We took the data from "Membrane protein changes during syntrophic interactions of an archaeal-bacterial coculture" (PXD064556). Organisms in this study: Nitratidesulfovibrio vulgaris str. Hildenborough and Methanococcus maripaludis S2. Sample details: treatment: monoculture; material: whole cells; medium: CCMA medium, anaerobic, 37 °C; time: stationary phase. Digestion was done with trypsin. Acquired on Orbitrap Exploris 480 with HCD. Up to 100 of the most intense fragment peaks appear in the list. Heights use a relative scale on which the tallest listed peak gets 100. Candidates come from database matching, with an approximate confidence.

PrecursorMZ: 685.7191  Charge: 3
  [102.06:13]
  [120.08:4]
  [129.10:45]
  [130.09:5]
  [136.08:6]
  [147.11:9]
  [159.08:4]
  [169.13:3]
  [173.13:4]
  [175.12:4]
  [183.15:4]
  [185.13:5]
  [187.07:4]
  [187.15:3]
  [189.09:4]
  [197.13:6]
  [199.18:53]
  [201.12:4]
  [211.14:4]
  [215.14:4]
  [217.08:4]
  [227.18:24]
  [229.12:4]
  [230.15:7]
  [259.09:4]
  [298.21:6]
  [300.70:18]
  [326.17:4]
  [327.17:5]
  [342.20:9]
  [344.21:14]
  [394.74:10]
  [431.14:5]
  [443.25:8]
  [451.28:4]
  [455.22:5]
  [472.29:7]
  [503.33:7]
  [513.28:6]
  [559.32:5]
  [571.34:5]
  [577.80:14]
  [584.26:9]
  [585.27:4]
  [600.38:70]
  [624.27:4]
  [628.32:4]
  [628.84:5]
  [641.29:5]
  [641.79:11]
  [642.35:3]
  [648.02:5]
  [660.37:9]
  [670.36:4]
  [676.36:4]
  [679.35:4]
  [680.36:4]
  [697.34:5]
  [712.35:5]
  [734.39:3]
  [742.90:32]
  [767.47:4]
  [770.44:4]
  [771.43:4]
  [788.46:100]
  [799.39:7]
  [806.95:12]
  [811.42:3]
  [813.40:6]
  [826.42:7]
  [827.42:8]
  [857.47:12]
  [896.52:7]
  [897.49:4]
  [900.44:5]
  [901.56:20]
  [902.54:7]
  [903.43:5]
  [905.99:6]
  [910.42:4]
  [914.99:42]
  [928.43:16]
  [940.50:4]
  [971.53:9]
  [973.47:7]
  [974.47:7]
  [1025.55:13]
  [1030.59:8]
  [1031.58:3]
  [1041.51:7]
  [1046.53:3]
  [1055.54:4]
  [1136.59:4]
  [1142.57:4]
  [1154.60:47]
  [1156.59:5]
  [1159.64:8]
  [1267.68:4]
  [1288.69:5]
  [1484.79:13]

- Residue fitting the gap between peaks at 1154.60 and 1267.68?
  Between the peaks lies a gap of 113.08, matching leucine or isoleucine (L/I), for which the residue mass is 113.08.

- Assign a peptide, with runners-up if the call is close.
    LLDTKPVEEEITSPSLRK: almost certain

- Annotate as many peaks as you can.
  y7 (788.46) | y5 (600.38) | a2 (199.18) | b10 (1154.60) | y1-H2O (129.10) | y16(2+) (914.99) | y13(2+) (742.90) | b2 (227.18) | y8 (901.56) | y5(2+) (300.70) | y6(2+) (344.21) | b10(2+) (577.80) | y13 (1484.79) | b9 (1025.55) | imm. E (102.06) | y14(2+) (806.95) | y15(2+) (857.47) | y7(2+) (394.74) | y17(2+) (971.53) | int. PVEEE (584.26) | b3 (342.20) | y1 (147.11) | y10 (1159.64) | b4 (443.25) | y9 (1030.59) | b8 (896.52) | y4 (503.33) | int. TK (230.15) | y16-H2O(2+) (905.99) | b9(2+) (513.28) | int. PV (197.13) | b5 (571.34) | y17(3+) (648.02) | y11 (1288.69) | y1-NH3 (130.09) | int. PVEEEI (697.34) | int. PVEE (455.22) | int. EE (259.09) | b10-H2O (1136.59) | y7-NH3 (771.43) | int. TS (189.09) | y8(2+) (451.28) | int. PVE (326.17) | b11 (1267.68) | int. IT (215.14) | int. DT (217.08) | int. LD (229.12) | b7 (767.47) | int. SL-CO (173.13) | int. SL (201.12) | b12-NH3(2+) (676.36) | y13-NH3(2+) (734.39) | int. IT-CO (187.15) | int. PV-CO (169.13) | b15-H2O(2+) (811.42)